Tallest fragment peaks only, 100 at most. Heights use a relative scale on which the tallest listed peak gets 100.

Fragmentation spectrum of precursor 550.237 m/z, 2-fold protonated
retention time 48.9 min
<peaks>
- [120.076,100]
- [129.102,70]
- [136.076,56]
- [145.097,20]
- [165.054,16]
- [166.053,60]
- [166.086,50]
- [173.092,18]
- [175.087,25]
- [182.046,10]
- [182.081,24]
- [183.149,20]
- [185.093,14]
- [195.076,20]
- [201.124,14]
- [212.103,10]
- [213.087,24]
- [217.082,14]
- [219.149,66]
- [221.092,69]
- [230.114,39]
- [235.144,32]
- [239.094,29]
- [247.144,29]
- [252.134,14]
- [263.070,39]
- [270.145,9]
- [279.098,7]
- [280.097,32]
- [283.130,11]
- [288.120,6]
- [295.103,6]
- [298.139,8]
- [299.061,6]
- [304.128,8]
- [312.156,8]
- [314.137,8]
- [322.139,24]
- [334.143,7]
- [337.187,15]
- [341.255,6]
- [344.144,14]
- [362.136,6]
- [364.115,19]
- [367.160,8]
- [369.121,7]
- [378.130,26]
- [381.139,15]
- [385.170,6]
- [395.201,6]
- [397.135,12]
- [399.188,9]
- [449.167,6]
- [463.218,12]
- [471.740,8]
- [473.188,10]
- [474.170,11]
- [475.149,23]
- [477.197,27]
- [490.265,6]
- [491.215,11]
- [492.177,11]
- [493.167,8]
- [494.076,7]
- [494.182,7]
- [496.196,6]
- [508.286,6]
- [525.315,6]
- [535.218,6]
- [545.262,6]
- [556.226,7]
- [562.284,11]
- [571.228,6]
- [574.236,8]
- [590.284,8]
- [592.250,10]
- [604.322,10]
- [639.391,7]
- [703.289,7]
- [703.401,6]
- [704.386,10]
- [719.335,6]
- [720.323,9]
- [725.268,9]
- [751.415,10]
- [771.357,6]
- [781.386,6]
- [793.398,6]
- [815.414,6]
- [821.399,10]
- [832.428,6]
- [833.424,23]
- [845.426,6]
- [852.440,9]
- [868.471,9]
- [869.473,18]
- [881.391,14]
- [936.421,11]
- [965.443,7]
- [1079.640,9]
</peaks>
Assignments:
- y1+, 166.053
- y2+, 280.097
- y3+, 381.139
- b2+, 247.144
- b4+, 477.197
- b5+, 590.284
- b6+, 719.335
- y2-NH3+, 263.070
- y3-NH3+, 364.115
- y4-H2O+, 492.177
- y4-NH3+, 493.167
- a2+, 219.149
- a5+, 562.284
Likeliest peptide: VFDDIETNM(+15.99)
Estimated confidence: confident
Molecular formula: C46H70N10O19S
Calculated mass: 1098.4539 Da
Share of listed intensity explained: 20%
Cleavages seen: 6 of 8
Neutral mass: 1098.459 Da
Residues the ladder does not order: V1-F2

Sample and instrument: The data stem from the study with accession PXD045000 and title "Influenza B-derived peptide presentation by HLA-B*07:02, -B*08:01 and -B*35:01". Organism: Homo sapiens. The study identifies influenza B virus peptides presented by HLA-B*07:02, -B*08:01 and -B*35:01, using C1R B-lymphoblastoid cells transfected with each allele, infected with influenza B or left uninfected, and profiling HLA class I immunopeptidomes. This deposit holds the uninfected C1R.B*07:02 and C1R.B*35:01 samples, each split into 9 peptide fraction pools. The sample: strain: C1R.B*35:01; material: B-lymphoblastoid cells; genotype: transfected with HLA-B*35:01; treatment: uninfected; extract: HLA class I peptides immunopurified with W6/32 antibody; fraction: pool 8. Protease treatment was omitted before the peptides were measured. MS/MS acquired on Q Exactive.